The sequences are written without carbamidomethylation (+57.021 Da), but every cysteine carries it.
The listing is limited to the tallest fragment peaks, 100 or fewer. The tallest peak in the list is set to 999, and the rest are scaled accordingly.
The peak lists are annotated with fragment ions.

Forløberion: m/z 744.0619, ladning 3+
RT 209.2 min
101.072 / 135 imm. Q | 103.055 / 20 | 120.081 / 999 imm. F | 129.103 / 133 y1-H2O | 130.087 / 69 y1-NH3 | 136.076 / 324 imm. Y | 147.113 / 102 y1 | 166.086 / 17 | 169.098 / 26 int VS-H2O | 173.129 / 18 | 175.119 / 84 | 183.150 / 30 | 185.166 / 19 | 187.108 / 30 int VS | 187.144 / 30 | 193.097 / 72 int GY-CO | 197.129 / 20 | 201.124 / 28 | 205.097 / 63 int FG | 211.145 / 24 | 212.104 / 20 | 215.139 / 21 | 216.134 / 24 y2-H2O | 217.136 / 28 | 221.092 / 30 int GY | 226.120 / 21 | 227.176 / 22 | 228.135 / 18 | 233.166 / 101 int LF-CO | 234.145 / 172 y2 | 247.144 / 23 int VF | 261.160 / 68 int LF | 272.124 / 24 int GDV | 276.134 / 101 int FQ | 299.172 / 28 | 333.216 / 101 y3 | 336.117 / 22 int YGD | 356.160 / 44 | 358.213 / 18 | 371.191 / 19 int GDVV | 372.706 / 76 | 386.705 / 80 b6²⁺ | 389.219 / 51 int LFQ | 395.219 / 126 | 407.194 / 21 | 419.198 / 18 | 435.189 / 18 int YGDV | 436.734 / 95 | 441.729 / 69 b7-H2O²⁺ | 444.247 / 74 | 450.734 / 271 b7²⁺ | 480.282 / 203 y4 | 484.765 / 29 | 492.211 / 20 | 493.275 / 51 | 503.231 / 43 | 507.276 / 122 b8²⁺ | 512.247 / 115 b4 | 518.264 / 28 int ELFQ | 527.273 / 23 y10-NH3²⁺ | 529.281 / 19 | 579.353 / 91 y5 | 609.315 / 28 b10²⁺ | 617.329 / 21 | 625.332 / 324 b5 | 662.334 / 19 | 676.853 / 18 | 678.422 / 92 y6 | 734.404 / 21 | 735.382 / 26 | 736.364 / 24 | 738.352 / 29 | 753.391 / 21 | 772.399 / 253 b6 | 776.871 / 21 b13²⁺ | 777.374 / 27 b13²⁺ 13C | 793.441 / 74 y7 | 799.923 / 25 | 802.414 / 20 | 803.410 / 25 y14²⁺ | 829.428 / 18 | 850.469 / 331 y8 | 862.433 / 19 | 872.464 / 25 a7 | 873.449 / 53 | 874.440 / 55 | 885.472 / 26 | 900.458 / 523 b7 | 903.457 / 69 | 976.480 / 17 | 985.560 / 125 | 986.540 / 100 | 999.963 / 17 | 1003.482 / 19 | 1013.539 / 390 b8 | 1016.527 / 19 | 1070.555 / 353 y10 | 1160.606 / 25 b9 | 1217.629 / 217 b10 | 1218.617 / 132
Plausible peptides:
#1 PREELFQLFGYGDVVFVSK | very high
Chemical formula: C106H156N24O29 | Observed mass: 2229.164 Da | Order not shown by the fragments: P1-E4

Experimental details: Derived from Homo sapiens. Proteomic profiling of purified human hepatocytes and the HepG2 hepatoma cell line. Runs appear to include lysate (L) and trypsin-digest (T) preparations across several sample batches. For digestion, trypsin was used. Fragmentation mode: HCD.